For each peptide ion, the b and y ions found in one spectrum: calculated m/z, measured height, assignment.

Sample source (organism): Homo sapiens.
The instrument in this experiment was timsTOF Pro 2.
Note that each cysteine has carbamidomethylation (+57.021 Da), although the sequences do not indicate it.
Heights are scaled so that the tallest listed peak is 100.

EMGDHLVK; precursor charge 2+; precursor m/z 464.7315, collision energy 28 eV
246.181 : 35 (y2)
261.090 : 38 (b2)
359.265 : 4 (y3)
496.324 : 39 (y4)
570.198 : 43 (b5)
611.351 : 23 (y5)
668.373 : 100 (y6)
683.282 : 31 (b6)
782.350 : 43 (b7)
799.413 : 65 (y7)

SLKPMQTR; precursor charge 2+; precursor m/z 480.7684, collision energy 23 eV
329.218 : 19 (b3)
404.225 : 10 (y3)
535.266 : 11 (y4)
557.312 : 8 (b5)
632.318 : 100 (y5)
760.413 : 13 (y6)
786.418 : 9 (b7)

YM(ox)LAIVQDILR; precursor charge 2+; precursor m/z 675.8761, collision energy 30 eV
288.203 : 51 (y2)
311.106 : 75 (b2)
401.287 : 35 (y3)
424.190 : 32 (b3)
495.227 : 56 (b4)
516.314 : 34 (y4)
608.311 : 42 (b5)
644.373 : 88 (y5)
707.380 : 31 (b6)
743.441 : 100 (y6)
856.525 : 23 (y7)
927.562 : 65 (y8)
950.465 : 33 (b8)
1040.646 : 35 (y9)
1063.549 : 24 (b9)
1176.633 : 29 (b10)
1187.682 : 42 (y10)

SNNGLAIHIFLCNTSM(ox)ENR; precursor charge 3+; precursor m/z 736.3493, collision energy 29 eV
373.147 : 52 (b4)
418.204 : 55 (y3)
486.231 : 72 (b5)
514.200 : 81 (y8²⁺)
534.285 : 80 (b10²⁺)
570.742 : 76 (y9²⁺)
652.272 : 59 (y5)
670.843 : 56 (b12²⁺)
753.320 : 51 (y6)
769.348 : 18 (y12²⁺)
778.388 : 97 (b14²⁺)
825.890 : 95 (y13²⁺)
861.409 : 100 (y14²⁺)
867.362 : 86 (y7)
895.422 : 99 (b16²⁺)
917.951 : 66 (y15²⁺)
920.495 : 37 (b9)
946.461 : 55 (y16²⁺)
959.943 : 59 (b17²⁺)
1003.483 : 52 (y17²⁺)
1027.393 : 39 (y8)
1067.563 : 44 (b10)
1140.477 : 57 (y9)

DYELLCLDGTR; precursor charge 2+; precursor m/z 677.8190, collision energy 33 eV
279.098 : 49 (b2)
333.188 : 52 (y3)
408.140 : 61 (b3)
448.215 : 46 (y4)
521.224 : 79 (b4)
561.299 : 50 (y5)
634.308 : 28 (b5)
721.330 : 100 (y6)
794.339 : 23 (b6)
834.414 : 52 (y7)
907.423 : 5 (b7)
947.498 : 51 (y8)
1076.541 : 33 (y9)

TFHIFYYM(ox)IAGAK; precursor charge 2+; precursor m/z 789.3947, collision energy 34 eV
346.208 : 74 (y4)
386.182 : 97 (b3)
499.266 : 75 (b4)
646.335 : 61 (b5)
769.391 : 73 (y7)
809.398 : 100 (b6)
932.455 : 72 (y8)
972.461 : 46 (b7)
1079.523 : 92 (y9)
1192.607 : 83 (y10)
1329.666 : 57 (y11)

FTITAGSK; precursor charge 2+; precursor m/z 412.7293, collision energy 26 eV
234.145 : 81 (y2)
249.123 : 19 (b2)
291.166 : 30 (y3)
362.203 : 27 (y4)
362.207 : 27 (b3)
463.251 : 64 (y5)
463.255 : 83 (b4)
576.335 : 49 (y6)
677.383 : 100 (y7)